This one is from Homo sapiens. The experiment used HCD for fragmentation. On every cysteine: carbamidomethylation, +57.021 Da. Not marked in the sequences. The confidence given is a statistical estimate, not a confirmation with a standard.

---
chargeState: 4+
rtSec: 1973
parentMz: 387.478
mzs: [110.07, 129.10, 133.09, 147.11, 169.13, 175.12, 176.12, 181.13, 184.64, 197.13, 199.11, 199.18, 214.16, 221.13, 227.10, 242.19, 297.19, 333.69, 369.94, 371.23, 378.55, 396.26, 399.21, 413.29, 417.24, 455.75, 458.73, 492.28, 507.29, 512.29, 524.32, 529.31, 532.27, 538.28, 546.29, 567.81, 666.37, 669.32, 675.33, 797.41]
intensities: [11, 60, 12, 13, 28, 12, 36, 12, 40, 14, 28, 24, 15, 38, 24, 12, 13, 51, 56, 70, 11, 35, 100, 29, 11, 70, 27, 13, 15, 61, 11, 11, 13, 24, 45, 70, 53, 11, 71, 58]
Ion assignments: [(110.07, "imm H"), (129.10, "y1-H2O"), (147.11, "y1"), (169.13, "int. PV-CO"), (197.13, "int. PV"), (199.11, "int. PE-CO"), (227.10, "int. PE"), (297.19, "b3"), (333.69, "y5++"), (396.26, "b4"), (399.21, "y6++"), (455.75, "y7++"), (507.29, "b5-NH3"), (512.29, "y8++"), (524.32, "b5"), (529.31, "y4"), (567.81, "y9-NH3++"), (666.37, "y5"), (797.41, "y6")]
Call: KAPVQLLMHRPEK
Confidence: 99%
Modifications: none | Elemental formula: C69H119N21O17S | Species: Homo sapiens | Measured neutral mass: 1545.883 Da